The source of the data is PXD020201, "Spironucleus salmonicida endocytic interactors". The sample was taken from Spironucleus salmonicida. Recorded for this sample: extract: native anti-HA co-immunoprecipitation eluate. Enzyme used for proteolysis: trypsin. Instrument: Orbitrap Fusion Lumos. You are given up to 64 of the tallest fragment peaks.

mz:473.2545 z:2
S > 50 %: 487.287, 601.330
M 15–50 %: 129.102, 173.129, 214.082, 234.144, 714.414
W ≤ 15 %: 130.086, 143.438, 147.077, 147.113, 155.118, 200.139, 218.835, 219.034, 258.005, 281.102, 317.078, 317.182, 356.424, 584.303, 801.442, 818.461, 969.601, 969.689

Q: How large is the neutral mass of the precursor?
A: 944.494 Da, found by subtracting 1.00728 from the m/z and multiplying the difference by 2.

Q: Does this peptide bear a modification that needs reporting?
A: No modifications to list.

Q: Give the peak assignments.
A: 147.11 = y1 +K; 234.14 = y2 +S; 487.29 = y5 +GPV; 601.33 = y6 +N; 714.41 = y7 +I; 801.44 = y8 +S; 129.10 = y1-H2O; 130.09 = y1-NH3; 584.30 = y6-NH3; 214.08 = b3-H2O

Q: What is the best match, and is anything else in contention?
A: GSSINGPVSK (99%)

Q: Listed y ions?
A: y1, y2, y5, y6, y7 and y8.

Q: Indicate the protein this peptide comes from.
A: Large ribosomal subunit protein uL14 (SS50377_11217, V6LVI2), residues 115 to 124.

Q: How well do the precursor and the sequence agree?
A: A theoretical m/z of 473.2536 puts the error at +1.8 ppm.